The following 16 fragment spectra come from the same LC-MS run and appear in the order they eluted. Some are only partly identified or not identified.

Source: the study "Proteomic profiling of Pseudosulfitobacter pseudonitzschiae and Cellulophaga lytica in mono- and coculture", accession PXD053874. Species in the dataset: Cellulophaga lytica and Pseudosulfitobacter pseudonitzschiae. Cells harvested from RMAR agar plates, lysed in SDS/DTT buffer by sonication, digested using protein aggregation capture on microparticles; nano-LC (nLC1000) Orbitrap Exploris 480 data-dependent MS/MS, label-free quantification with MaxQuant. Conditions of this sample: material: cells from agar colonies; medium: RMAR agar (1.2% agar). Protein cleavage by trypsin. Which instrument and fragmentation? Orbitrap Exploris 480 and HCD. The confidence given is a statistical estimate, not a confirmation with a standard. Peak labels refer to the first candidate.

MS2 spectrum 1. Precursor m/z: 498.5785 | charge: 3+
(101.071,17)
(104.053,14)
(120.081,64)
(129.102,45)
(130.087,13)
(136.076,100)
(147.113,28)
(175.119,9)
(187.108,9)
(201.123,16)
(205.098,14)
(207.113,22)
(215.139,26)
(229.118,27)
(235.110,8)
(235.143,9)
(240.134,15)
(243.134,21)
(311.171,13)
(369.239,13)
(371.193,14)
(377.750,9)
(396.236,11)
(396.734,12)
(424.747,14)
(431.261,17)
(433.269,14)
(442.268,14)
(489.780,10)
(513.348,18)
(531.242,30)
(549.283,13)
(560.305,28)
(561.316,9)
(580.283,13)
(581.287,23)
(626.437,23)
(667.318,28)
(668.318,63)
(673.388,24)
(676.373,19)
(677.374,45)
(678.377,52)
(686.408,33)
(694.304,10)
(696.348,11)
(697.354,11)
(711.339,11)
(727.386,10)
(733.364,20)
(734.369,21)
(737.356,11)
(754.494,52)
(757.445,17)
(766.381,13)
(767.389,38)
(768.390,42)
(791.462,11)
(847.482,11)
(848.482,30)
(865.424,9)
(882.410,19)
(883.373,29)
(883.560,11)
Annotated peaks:
y1: 147.11
b2: 235.11
y1-H2O: 129.10
y1-NH3: 130.09
a2: 207.11
imm Q: 101.07
imm Y: 136.08
Suggested sequence: YAYGQDYHHVIK 60%
Likely co-fragmented peptide: IEQLLRPK (2+), giving b2 243.13, b3 371.19, y4 513.35, y5 626.44, y6 754.49

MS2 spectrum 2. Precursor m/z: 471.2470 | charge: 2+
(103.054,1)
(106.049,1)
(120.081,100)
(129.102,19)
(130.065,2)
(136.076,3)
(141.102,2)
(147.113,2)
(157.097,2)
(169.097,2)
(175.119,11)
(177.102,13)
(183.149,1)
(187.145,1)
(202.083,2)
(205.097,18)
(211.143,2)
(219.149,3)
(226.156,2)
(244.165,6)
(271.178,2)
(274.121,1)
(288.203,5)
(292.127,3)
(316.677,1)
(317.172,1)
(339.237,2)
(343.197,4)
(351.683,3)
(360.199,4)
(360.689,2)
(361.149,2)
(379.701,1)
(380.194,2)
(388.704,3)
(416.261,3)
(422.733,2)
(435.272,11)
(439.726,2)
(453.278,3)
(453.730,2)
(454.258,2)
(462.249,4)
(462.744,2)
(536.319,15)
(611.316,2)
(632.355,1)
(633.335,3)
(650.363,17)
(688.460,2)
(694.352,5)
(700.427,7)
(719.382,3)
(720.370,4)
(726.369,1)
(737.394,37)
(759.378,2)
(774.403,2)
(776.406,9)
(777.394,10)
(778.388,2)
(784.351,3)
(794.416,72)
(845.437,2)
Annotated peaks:
y1: 175.12
y2: 288.20
y3: 435.27
y4: 536.32
y5: 650.36
y6: 737.39
y7: 794.42
b2: 205.10
b3: 292.13
y2-NH3: 271.18
y5-H2O: 632.36
y5-NH3: 633.34
y5-H2O 2+: 316.68
y5-NH3 2+: 317.17
y6-H2O: 719.38
y6-NH3: 720.37
y6-H2O 2+: 360.20
y6-NH3 2+: 360.69
y7-H2O: 776.41
y7-NH3: 777.39
y7-H2O 2+: 388.70
b3-H2O: 274.12
a2: 177.10
SN internal: 202.08
imm F: 120.08
Suggested sequence: FGSNTFIR 99%

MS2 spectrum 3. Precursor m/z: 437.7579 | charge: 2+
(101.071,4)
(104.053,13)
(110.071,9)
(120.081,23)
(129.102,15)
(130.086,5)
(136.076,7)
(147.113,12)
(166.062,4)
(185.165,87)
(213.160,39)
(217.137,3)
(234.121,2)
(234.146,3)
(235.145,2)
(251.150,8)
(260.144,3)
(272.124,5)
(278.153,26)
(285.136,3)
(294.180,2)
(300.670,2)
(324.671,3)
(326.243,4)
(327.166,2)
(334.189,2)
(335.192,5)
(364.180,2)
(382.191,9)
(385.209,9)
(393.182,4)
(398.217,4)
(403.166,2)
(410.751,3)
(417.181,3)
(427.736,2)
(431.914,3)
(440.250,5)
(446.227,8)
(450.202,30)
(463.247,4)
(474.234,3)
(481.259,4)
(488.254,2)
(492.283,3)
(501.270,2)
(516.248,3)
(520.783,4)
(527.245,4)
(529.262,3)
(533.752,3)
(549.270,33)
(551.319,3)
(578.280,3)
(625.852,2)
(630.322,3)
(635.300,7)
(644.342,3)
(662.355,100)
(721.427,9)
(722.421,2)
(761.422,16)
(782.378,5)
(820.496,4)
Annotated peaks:
y1: 147.11
y2: 278.15
y3: 393.18
y4: 450.20
y5: 549.27
y6: 662.36
y7: 761.42
b2: 213.16
b3: 326.24
y1-H2O: 129.10
y1-NH3: 130.09
y2-H2O: 260.14
y6-H2O: 644.34
a2: 185.17
VGD internal: 272.12
LVGD internal: 385.21
VGDM internal: 403.17
imm M: 104.05
Suggested sequence: LVLVGDMK 99%

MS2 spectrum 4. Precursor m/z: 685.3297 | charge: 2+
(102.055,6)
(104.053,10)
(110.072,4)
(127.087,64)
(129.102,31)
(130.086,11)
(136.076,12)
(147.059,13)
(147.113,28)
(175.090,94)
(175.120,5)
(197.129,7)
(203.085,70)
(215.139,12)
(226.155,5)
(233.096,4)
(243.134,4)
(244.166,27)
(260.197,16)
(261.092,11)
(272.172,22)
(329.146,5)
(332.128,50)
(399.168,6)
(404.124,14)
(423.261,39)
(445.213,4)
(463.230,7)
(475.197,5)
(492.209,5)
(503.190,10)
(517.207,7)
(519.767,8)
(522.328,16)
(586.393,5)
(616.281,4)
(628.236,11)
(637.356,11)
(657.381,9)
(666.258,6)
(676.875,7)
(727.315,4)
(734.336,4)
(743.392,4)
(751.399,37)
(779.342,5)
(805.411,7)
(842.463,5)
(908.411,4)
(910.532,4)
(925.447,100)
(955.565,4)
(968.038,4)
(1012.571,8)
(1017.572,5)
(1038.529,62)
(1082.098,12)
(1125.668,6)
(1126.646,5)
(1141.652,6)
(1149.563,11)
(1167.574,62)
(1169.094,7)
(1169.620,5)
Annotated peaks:
y1: 147.11
y2: 260.20
y3: 423.26
y4: 522.33
y5: 637.36
y6: 751.40
y7: 925.45
y7 2+: 463.23
y8: 1038.53
y8 2+: 519.77
y9: 1167.57
b2: 203.09
b3: 332.13
b4: 445.21
y1-H2O: 129.10
y1-NH3: 130.09
y7-NH3: 908.41
y9-H2O: 1149.56
a2: 175.09
EL-CO internal: 215.14
ME-CO internal: 233.10
EL internal: 243.13
ME internal: 261.09
NDV internal: 329.15
C[+71.0371]ND internal: 404.12
NDVY internal: 492.21
C[+71.0371]NDV internal: 503.19
LC[+71.0371]ND internal: 517.21
imm E: 102.06
imm M: 104.05
imm Y: 136.08
Suggested sequence: AMELC[+71.0371]NDVYLK 90%

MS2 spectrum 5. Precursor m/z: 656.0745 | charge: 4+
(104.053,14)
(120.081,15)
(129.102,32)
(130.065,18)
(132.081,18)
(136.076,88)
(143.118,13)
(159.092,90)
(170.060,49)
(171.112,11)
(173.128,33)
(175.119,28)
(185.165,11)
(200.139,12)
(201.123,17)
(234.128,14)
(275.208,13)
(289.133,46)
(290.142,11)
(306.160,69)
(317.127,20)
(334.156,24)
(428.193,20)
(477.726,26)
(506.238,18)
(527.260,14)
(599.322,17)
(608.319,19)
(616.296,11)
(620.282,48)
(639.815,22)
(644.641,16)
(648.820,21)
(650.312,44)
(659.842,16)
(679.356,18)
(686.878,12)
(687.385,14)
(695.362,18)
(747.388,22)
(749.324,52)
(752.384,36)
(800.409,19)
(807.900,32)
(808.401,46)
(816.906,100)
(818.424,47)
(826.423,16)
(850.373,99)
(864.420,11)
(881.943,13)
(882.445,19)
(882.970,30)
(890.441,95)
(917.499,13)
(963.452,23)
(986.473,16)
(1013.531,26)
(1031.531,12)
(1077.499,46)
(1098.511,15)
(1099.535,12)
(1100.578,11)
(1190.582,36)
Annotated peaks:
y2: 275.21
y6: 747.39
y7: 818.42
y8: 917.50
y9: 1031.53
y21 3+: 808.40
b7 2+: 428.19
b8 2+: 477.73
b9 2+: 527.26
b12 2+: 648.82
y1-H2O: 129.10
y7-H2O: 800.41
y9-H2O: 1013.53
b12-H2O 2+: 639.82
a2: 171.11
imm M: 104.05
imm Y: 136.08
Suggested sequence: TPYNQHNVVVSGMYNVAEDLDKK 90%

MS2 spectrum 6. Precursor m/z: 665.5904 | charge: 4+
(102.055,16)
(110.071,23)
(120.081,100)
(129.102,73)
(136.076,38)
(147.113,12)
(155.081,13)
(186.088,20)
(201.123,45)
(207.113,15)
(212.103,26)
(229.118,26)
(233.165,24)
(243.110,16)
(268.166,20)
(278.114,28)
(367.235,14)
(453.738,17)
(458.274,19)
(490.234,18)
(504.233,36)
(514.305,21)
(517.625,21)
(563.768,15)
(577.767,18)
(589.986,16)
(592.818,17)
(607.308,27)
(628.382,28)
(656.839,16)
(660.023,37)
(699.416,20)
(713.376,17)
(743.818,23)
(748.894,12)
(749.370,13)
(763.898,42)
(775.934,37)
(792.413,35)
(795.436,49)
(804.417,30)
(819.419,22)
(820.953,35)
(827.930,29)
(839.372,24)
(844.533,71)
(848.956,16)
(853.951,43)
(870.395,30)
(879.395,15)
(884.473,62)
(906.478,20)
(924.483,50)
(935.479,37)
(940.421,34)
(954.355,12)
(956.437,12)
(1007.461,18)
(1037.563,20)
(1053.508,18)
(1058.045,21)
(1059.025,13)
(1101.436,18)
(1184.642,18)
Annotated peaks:
y4: 458.27
y6: 628.38
y7: 699.42
y19 2+: 1058.05
b18-H2O 2+: 1007.46
a2: 207.11
imm E: 102.06
imm H: 110.07
imm F: 120.08
imm Y: 136.08
Suggested sequence: FSPNVGAGVYYHTEKFYAGLSVPR 60%

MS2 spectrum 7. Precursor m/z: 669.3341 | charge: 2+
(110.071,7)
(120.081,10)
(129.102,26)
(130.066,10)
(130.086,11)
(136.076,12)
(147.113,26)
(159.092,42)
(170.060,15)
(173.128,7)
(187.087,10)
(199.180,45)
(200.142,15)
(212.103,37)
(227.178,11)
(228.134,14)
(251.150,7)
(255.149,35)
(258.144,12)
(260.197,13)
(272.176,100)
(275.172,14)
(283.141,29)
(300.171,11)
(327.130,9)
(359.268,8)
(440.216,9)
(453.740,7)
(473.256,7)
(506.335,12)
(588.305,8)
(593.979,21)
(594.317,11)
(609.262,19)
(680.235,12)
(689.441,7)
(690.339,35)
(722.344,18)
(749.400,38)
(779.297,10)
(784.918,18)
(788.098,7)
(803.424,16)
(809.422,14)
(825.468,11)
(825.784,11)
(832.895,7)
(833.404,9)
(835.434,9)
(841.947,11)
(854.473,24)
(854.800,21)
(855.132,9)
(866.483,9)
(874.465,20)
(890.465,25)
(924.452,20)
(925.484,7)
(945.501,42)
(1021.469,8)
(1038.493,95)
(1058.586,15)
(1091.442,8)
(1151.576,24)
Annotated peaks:
y1: 147.11
y2: 260.20
y3: 359.27
y4: 506.34
y6: 809.42
y7: 924.45
y8: 1038.49
y9: 1151.58
b2: 300.17
y1-H2O: 129.10
y1-NH3: 130.09
y8-NH3: 1021.47
a2: 272.18
imm F: 120.08
imm W: 159.09
Suggested sequence: WINDC[+71.0371]EFVLK 90%
Likely co-fragmented peptide: LIPNAPNDLIAALGKDDQK (3+), giving b2 227.18, y2 275.17, y6 690.34, y7 803.42, b8 835.43, y8 874.47, y9 945.50, y10 1058.59

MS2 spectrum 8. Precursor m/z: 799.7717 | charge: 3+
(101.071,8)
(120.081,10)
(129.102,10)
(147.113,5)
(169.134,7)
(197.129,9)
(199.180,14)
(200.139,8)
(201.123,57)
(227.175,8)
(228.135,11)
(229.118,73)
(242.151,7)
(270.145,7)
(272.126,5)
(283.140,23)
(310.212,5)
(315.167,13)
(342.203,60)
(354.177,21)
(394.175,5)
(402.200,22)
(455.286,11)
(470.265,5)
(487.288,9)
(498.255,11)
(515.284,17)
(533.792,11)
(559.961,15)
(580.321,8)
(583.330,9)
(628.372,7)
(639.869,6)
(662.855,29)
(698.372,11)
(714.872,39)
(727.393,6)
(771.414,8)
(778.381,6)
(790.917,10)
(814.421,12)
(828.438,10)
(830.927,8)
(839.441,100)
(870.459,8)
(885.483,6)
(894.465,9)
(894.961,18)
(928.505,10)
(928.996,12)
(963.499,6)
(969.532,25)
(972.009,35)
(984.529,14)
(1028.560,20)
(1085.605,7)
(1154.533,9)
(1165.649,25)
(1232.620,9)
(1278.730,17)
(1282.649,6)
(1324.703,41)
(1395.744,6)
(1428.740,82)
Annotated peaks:
y1: 147.11
y10: 1232.62
y12: 1428.74
y12 2+: 714.87
y13 2+: 771.41
y14 2+: 828.44
y17 2+: 972.01
y18 2+: 1028.56
b2: 229.12
b3: 342.20
b4: 455.29
y1-H2O: 129.10
y17-NH3 2+: 963.50
a2: 201.12
PV-CO internal: 169.13
PV internal: 197.13
LL-CO internal: 199.18
IN-CO internal: 200.14
LL internal: 227.18
IN internal: 228.14
IPV internal: 310.21
SIN internal: 315.17
SSIN internal: 402.20
Suggested sequence: DLLLSSINIPVSDSYYDKVKK 90%

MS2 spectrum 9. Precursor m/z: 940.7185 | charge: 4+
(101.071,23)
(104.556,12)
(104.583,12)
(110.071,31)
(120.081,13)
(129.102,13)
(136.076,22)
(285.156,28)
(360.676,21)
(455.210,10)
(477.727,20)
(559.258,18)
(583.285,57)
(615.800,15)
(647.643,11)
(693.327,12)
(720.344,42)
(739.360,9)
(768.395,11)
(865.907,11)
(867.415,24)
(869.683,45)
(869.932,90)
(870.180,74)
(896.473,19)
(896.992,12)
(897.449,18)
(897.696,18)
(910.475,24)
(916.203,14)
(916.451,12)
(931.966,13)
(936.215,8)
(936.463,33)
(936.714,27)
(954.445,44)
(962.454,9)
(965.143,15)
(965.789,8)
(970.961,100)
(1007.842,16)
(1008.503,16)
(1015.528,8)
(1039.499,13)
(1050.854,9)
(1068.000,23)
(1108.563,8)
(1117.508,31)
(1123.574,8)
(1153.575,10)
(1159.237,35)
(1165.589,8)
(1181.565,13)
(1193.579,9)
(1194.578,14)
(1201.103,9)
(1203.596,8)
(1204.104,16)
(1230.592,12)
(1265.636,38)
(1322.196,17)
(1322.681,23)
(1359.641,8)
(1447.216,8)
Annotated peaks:
y5: 583.29
y6: 720.34
y6 2+: 360.68
y7: 867.42
y8: 954.45
y8 2+: 477.73
y9: 1117.51
y9 2+: 559.26
y10: 1230.59
y10 2+: 615.80
y11: 1359.64
y15 2+: 865.91
y17 2+: 970.96
y17 3+: 647.64
y18 3+: 693.33
y19 2+: 1068.00
y21 2+: 1181.57
y27 3+: 1007.84
y28 3+: 1050.85
y31 3+: 1159.24
y31 4+: 869.68
b3: 285.16
b7: 739.36
b10: 1039.50
b17 2+: 910.48
b19 2+: 1015.53
b21 2+: 1108.56
b22 2+: 1165.59
b23 2+: 1201.10
b24 2+: 1265.64
b25 2+: 1322.20
b27 2+: 1447.22
b27 3+: 965.14
y17-NH3 2+: 962.45
a2: 129.10
parent-H2O 4+: 936.22
parent-NH3 4+: 936.46
imm Q: 101.07
imm H: 110.07
imm F: 120.08
imm Y: 136.08
y31 4+ isotope: 869.93
y31 4+ 2nd isotope: 870.18
parent-NH3 4+ isotope: 936.71
Suggested sequence: VGQPDLEKGDLFVNLGHPLGENAELYSFHGYSTR 99%

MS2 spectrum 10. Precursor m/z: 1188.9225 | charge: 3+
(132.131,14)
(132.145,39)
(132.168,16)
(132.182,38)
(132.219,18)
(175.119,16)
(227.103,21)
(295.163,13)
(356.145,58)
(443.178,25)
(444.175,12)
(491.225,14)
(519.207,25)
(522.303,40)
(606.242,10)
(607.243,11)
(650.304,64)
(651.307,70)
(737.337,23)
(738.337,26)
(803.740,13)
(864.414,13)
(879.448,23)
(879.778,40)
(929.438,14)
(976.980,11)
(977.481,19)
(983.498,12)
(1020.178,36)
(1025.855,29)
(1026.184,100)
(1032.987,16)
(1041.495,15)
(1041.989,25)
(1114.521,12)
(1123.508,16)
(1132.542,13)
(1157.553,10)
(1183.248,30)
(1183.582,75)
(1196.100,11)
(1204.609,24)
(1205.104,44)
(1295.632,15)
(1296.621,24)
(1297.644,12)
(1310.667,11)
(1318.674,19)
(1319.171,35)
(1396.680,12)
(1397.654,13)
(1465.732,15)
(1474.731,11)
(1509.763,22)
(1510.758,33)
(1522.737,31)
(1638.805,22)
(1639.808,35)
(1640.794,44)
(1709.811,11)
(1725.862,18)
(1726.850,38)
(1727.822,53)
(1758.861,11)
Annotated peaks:
y1: 175.12
y4: 522.30
y17 2+: 976.98
y18 2+: 1041.50
y21 2+: 1204.61
y23 2+: 1318.67
b9: 929.44
b11: 1157.55
b16: 1725.86
b24 2+: 1319.17
y18-NH3 2+: 1032.99
y21-NH3 2+: 1196.10
b14-H2O: 1465.73
b24-NH3 2+: 1310.67
parent-NH3 3+: 1183.25
y17 2+ isotope: 977.48
y18 2+ isotope: 1041.99
parent-NH3 3+ isotope: 1183.58
y21 2+ isotope: 1205.10
Suggested sequence: LGGFDQPVDLDNIVEINRENGRQGFGSDAYLR 90%

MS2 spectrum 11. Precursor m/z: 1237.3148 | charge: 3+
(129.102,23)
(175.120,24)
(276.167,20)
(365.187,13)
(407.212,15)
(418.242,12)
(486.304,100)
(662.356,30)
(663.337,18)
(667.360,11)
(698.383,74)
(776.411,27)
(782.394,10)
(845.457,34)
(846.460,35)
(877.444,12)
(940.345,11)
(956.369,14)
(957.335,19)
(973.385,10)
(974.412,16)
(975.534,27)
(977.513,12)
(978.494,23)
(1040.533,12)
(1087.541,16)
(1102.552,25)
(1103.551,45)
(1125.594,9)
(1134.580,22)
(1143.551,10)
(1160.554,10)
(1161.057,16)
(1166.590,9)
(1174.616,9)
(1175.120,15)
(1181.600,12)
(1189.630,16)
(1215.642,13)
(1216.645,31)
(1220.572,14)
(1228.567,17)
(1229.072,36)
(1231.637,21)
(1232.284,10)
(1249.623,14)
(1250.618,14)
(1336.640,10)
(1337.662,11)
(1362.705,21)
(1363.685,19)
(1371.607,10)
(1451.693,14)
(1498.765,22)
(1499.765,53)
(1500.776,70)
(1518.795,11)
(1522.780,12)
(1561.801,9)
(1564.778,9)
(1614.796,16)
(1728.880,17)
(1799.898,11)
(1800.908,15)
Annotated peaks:
y3: 365.19
y6: 662.36
y7: 776.41
y8: 877.44
y9: 978.49
y11: 1134.58
y12: 1249.62
y13: 1362.71
y15: 1518.80
b3: 407.21
b5: 667.36
b6: 782.39
b10: 1181.60
b21 2+: 1174.62
y1-H2O: 129.10
y15-H2O: 1500.78
b12-NH3: 1363.69
b29-NH3 2+: 1564.78
parent-NH3 3+: 1231.64
b21 2+ isotope: 1175.12
y12 isotope: 1250.62
Suggested sequence: MKFFIDTANLAQIKEAQELGVLDGVTTNPSLM(ox)AK 90%

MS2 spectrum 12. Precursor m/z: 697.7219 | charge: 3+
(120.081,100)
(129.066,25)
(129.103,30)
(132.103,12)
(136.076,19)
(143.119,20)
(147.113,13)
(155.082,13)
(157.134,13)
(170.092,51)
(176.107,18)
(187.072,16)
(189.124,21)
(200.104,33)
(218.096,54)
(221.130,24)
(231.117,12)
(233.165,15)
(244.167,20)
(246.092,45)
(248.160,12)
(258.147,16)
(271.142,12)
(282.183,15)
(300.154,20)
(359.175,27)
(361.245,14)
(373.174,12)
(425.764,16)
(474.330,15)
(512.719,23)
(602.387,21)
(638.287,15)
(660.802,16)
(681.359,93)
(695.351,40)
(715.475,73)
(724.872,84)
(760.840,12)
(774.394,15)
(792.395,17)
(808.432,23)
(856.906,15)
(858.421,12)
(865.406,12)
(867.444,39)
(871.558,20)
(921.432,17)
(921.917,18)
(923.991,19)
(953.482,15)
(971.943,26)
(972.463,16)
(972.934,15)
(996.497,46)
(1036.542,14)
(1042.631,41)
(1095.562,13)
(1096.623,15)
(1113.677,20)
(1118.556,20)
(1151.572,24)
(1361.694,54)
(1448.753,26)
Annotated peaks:
y1: 147.11
y2: 248.16
y3: 361.25
y4: 474.33
y5: 602.39
y6: 715.48
y8: 871.56
y10: 1042.63
y11: 1113.68
b2: 129.07
b3: 200.10
b4: 271.14
b10: 865.41
y1-H2O: 129.10
GSL internal: 258.15
imm Y: 136.08
Suggested sequence: GAAASSLYGSLAGNGVIQIITK 99%
Likely co-fragmented peptide: NMLDAVSPLDDLLGEHQPK (3+), giving y2 244.17, b2 246.09, b3 359.18, y6 695.35, y7 808.43, y9 1036.54, y10 1151.57

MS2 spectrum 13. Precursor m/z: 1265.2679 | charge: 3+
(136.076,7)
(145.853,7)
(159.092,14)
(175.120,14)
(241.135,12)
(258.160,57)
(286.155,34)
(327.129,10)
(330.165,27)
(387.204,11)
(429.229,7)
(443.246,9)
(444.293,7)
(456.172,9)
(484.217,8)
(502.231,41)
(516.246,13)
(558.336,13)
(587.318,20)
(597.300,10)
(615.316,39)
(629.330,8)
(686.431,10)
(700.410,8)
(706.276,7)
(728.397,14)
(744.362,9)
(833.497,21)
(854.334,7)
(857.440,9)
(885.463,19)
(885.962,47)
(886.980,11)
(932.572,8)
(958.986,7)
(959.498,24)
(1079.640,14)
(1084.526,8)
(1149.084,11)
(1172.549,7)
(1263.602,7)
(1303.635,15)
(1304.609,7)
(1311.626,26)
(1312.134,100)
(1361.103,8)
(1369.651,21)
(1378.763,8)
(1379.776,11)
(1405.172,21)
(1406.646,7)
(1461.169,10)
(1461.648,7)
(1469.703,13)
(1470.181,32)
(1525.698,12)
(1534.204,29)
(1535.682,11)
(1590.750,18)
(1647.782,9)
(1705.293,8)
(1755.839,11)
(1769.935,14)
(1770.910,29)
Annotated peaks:
y1: 175.12
y4: 444.29
y5: 558.34
y6: 686.43
y7: 833.50
y8: 932.57
y9: 1079.64
y12: 1378.76
y15: 1769.94
y15 2+: 885.46
y16 2+: 958.99
y22 2+: 1311.63
b2: 286.16
b3: 387.20
b4: 502.23
b5: 615.32
b6: 728.40
b7: 857.44
b10: 1172.55
b4-H2O: 484.22
b5-H2O: 597.30
a2: 258.16
a5: 587.32
DPN internal: 327.13
TDI internal: 330.17
PNDE internal: 456.17
imm Y: 136.08
imm W: 159.09
y12 isotope: 1379.78
Suggested sequence: WVTDIIEEADPNDESYFPYMNGQFVFKNAVVR 99%

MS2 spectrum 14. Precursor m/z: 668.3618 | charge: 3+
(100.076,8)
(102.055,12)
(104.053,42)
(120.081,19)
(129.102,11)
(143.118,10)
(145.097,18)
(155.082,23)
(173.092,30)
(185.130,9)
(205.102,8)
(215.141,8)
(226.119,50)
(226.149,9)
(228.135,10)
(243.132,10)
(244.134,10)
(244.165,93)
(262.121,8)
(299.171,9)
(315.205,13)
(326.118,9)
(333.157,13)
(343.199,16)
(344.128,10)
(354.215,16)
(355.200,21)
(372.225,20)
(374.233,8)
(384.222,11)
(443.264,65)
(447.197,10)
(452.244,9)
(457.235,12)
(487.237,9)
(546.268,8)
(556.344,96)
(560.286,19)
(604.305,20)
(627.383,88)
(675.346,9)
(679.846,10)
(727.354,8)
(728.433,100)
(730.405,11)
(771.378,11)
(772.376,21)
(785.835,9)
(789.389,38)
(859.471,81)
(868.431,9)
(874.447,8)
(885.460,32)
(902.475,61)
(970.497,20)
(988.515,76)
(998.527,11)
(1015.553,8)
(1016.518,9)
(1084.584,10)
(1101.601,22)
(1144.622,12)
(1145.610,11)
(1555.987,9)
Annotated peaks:
y2: 244.17
y3: 372.23
y4: 443.26
y5: 556.34
y6: 627.38
y7: 728.43
y8: 859.47
y9: 988.52
y10: 1101.60
b2: 173.09
b3: 244.13
b4: 343.20
b5: 457.24
b6: 604.31
b7: 675.35
b8: 789.39
b9: 902.48
b10: 1015.55
y1-H2O: 129.10
y3-H2O: 354.22
y3-NH3: 355.20
y9-H2O: 970.50
y10-NH3: 1084.58
b2-H2O: 155.08
b3-H2O: 226.12
b8-H2O: 771.38
b8-NH3: 772.38
b9-NH3: 885.46
b10-NH3: 998.53
a2: 145.10
a4: 315.21
AI internal: 185.13
LE-CO internal: 215.14
NL internal: 228.14
LE internal: 243.13
NF internal: 262.12
ANL internal: 299.17
NFA internal: 333.16
AIAQ internal: 384.22
NFAN internal: 447.20
imm E: 102.06
imm M: 104.05
imm F: 120.08
Suggested sequence: ATAVNFANLLEMTAIAQPK 99%

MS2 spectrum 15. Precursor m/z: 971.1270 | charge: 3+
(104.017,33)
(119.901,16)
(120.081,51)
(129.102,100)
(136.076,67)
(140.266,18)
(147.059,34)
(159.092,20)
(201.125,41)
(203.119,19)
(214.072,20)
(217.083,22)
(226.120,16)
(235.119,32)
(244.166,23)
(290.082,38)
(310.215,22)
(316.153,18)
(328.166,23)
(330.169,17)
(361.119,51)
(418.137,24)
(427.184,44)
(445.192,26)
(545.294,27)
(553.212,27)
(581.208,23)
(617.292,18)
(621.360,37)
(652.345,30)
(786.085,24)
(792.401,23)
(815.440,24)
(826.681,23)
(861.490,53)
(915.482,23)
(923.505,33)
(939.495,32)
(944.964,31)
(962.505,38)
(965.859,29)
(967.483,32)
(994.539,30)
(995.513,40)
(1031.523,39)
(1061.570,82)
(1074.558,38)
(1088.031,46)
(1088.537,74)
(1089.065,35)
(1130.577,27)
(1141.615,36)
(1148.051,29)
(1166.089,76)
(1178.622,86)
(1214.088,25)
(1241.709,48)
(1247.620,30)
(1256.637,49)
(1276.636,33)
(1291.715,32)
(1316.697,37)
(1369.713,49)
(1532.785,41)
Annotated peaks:
y5: 652.35
y8: 923.51
y9: 994.54
y10: 1141.62
y11: 1256.64
y12: 1369.71
y13: 1532.79
y17 2+: 944.96
y18 2+: 995.51
y20 2+: 1088.03
y22 2+: 1166.09
y23 2+: 1247.62
b2: 290.08
b3: 361.12
b4: 418.14
b5: 581.21
y1-H2O: 129.10
a1: 147.06
a5: 553.21
imm F: 120.08
imm Y: 136.08
y20 2+ isotope: 1088.54
Suggested sequence: C[+71.0371]DAGYGVNATGEAVYLDFASAIERYGK 90%

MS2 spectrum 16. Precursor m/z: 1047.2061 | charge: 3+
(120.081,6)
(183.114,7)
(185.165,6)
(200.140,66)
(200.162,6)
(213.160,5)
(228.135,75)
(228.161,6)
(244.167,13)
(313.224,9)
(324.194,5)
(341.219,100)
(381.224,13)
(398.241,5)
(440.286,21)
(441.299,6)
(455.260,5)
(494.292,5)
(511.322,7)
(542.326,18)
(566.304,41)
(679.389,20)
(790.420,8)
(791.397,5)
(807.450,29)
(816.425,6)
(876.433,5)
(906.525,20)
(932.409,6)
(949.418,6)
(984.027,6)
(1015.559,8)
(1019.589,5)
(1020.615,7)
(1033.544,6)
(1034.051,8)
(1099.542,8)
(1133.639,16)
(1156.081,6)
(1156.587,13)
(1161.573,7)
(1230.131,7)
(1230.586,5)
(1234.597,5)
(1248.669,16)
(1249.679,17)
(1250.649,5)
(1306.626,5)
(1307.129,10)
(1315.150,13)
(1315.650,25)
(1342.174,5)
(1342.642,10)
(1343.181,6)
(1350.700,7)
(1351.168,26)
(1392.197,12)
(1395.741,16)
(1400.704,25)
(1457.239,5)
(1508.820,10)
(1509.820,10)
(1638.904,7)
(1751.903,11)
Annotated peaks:
y2: 244.17
y3: 381.22
y5: 566.30
y6: 679.39
y7: 807.45
y8: 906.53
y9: 1019.59
y10: 1133.64
y11: 1248.67
y12: 1395.74
y13: 1508.82
y15: 1751.90
y18 2+: 1033.54
y20 2+: 1156.08
y23 2+: 1315.15
b2: 228.14
b3: 341.22
b4: 440.29
b5: 511.32
y7-NH3: 790.42
y23-NH3 2+: 1306.63
b3-NH3: 324.19
b5-NH3: 494.29
a2: 200.14
a3: 313.22
IV-CO internal: 185.17
IV internal: 213.16
VQIG internal: 398.24
NLVQ internal: 455.26
imm F: 120.08
y18 2+ isotope: 1034.05
y20 2+ isotope: 1156.59
y11 isotope: 1249.68
y23-NH3 2+ isotope: 1307.13
y23 2+ isotope: 1315.65
y13 isotope: 1509.82
Suggested sequence: NLIVAGNFNMTNVNELFDNLVQIGQHPK 99%